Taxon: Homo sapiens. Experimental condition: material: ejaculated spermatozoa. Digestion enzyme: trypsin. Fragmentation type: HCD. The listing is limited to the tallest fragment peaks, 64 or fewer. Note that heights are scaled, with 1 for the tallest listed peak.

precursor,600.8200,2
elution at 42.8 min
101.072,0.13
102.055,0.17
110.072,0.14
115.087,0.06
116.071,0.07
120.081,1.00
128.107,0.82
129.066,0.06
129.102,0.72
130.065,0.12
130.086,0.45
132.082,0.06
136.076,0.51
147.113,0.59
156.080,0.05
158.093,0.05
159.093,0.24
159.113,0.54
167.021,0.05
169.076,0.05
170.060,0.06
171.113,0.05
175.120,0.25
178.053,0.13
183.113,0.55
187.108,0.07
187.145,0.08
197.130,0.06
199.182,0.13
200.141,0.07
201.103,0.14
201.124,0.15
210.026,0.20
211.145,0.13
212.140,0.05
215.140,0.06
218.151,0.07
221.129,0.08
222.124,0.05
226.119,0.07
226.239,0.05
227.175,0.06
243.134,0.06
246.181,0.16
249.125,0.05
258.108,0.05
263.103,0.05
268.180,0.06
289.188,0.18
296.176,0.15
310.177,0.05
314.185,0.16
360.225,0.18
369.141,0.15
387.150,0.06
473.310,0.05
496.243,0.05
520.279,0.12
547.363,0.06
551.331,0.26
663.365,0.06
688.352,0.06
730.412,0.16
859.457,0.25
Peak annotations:
y1 147.113
y2 218.151
y3 289.188
y4 360.225
y5 473.310
y7 730.412
y8 859.457
y1-H2O 129.102
y1-NH3 130.086
y2-H2O 200.141
y2-NH3 201.124
a1 128.107
a2 314.185
EEQ-H2O internal 369.141
EEQ internal 387.150
Imm-Q 101.072
Imm-E 102.055
Imm-W 159.093
Likeliest peptide: (+42.01)-LWEEQLAAAK (90%)
Modifications: acetylation on the N-terminus
Monoisotopic mass: 1199.6186 Da
Error: +5.7 ppm
Share of listed intensity explained: 42%
Cleavages seen: 7 of 9
From protein: Glucosidase 2 subunit beta (PRKCSH, P14314)
Residues: 197-206
Observed mass: 1199.625 Da
Residues whose order the peaks leave open: L1-W2, E4-Q5